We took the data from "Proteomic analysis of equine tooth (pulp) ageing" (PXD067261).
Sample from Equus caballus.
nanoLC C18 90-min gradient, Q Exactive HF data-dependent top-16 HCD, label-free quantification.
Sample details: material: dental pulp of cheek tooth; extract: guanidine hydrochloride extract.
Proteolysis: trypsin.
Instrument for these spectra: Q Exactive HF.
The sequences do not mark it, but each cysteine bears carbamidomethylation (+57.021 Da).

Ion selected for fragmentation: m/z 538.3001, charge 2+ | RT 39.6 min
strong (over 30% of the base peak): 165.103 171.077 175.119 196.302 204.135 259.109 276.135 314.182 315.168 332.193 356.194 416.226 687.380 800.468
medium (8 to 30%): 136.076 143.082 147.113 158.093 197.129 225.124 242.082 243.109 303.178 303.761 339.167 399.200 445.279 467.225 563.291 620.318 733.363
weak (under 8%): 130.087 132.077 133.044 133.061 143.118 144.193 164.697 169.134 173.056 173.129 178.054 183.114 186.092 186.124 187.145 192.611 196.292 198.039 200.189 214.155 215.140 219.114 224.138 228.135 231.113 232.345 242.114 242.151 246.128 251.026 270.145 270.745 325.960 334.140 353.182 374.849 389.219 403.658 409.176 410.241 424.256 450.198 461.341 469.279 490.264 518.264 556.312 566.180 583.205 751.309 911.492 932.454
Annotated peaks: y1+ 147.11, y2+ 204.14, y3+ 332.19, y4+ 445.28, y6+ 687.38, y7+ 800.47, b2+ 276.14, b3+ 389.22, y1-NH3+ 130.09, y2-H2O+ 186.12, y3-H2O+ 314.18, y3-NH3+ 315.17, y5-NH3+ 556.31, y8-NH3+ 911.49, b2-NH3+ 259.11, internal-QLN 356.19, internal-LNQL 469.28
Assignment: FQLNQLQGK
Confidence: very strong, 99%
Elemental formula: C48H78N14O14 | Calculated monoisotopic mass: 1074.5822 Da | Bond coverage: 6 of 8 | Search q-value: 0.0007 | Stretches of unproven order: F1-Q2, N4-Q5